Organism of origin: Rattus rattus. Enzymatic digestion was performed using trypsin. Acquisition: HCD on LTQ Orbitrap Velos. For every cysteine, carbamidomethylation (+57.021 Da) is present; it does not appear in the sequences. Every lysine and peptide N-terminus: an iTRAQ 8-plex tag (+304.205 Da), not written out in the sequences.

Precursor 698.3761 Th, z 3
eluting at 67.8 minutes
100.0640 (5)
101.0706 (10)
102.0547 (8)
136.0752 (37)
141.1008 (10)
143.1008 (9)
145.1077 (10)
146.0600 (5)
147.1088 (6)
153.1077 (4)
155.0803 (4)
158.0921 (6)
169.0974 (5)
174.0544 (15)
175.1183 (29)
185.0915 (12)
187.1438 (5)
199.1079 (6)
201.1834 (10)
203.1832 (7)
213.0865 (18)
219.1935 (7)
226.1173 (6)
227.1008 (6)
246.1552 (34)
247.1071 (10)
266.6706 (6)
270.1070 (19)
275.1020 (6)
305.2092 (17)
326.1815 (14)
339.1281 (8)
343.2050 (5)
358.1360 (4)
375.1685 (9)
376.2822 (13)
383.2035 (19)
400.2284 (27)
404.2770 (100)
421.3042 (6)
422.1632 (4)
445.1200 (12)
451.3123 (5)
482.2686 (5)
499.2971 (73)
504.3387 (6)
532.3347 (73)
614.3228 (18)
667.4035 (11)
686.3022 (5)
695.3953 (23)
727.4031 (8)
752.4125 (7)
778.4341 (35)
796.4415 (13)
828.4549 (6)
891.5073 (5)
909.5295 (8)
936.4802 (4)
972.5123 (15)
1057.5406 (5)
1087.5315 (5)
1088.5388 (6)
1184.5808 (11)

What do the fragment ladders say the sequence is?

The uncharged mass of the precursor at m/z 698.3761 (3+) is 2092.106 Da.

y series, read from the C-terminus, beginning at water plus a proton (19.018):
y1 175.1183: +156.1005 = R
y2 246.1552: +71.0369 = A
y3 343.2050: +97.0498 = P
y4 400.2284: +57.0234 = G
y5 499.2971: +99.0687 = V
y6 614.3228: +115.0257 = D
y7 727.4031: +113.0803 = L/I
y8 828.4549: +101.0518 = T
y10 972.5123: +144.0574 = a gap that may be G + S (this step gives no order)
y11 1087.5315: +115.0192 = D
y12 1184.5808: +97.0493 = P
Step from the last y ion to MH+: 908.53 = residues left unassigned

b series, read from the N-terminus, starting from a proton (1.007):
b1 404.2770: +403.2697 = V with the terminal +304.21
b2 532.3347: +128.0577 = Q
b3 695.3953: +163.0606 = Y
b4 796.4415: +101.0462 = T
b5 909.5295: +113.0880 = L/I

Putting the steps together: VQYTLPD<gap 144.0574>TLDVGPAR. This is not a full sequence. L stands for leucine or isoleucine, which have the same mass.

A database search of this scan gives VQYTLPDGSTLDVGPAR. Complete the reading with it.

- GS: calculated 144.053, observed 144.0574
Peptide mass: 2092.111 Da (calculated).

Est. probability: 0.99
Fragment assignments: 101.0706 -> Q immonium | 136.0752 -> Y immonium | 141.1008 -> int(PA-CO) | 155.0803 -> int(GP) | 158.0921 -> y1-NH3 | 169.0974 -> int(PA) | 175.1183 -> y1 | 185.0915 -> int(PD-CO) | 213.0865 -> int(PD) | 226.1173 -> int(GPA) | 246.1552 -> y2 | 270.1070 -> int(PDG) | 305.2092 -> cleaved tag | 326.1815 -> y3-NH3 | 343.2050 -> y3 | 376.2822 -> a1 | 383.2035 -> y4-NH3 | 400.2284 -> y4 | 404.2770 -> b1 | 482.2686 -> y5-NH3 | 499.2971 -> y5 | 504.3387 -> a2 | 532.3347 -> b2 | 614.3228 -> y6 | 667.4035 -> a3 | 695.3953 -> b3 | 727.4031 -> y7 | 778.4341 -> b4-H2O | 796.4415 -> b4 | 828.4549 -> y8 | 891.5073 -> b5-H2O | 909.5295 -> b5 | 972.5123 -> y10 | 1087.5315 -> y11 | 1088.5388 -> y11 13C | 1184.5808 -> y12